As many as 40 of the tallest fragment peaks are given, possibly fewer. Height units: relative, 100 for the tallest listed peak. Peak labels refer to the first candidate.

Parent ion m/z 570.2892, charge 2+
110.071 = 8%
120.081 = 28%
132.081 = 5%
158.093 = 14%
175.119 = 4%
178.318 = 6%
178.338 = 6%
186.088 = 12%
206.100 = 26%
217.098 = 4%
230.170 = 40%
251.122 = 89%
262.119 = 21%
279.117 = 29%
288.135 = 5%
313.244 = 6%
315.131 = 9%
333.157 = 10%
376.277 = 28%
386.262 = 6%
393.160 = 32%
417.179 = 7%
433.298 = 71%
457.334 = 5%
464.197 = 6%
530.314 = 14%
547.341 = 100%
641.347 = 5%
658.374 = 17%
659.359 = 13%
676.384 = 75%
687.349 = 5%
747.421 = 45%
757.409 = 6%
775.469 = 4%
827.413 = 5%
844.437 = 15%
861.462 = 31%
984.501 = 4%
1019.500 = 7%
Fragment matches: immonium F at 120.081 | internal NA-CO at 158.093 | internal NA at 186.088 | whole tag at 230.170 | a2 at 251.122 | internal FN at 262.119 | b2 at 279.117 | internal NAE at 315.131 | internal FNA at 333.157 | y1 at 376.277 | b3 at 393.160 | y2 at 433.298 | b4 at 464.197 | y3-NH3 at 530.314 | y3 at 547.341 | y4-H2O at 658.374 | y4-NH3 at 659.359 | y4 at 676.384 | y5 at 747.421 | y6-NH3 at 844.437 | y6 at 861.462
Call: MFNAENGK(tmt) (prob. 0.99)
Precursor mass error: -0.5 ppm; Share of listed intensity explained: 85%; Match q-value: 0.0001; Source protein: Transaldolase (TALDO1, P37837); Location: 330-337; Precursor neutral mass: 1138.564 Da; Stretches of unproven order: M1-F2

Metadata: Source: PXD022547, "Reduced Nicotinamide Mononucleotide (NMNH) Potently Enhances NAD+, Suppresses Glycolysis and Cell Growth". Source species: Homo sapiens. Experimental condition: material: cultured cells. Proteins were cut into peptides with trypsin. Fragmentation was carried out by HCD, with Orbitrap Fusion Lumos as the instrument.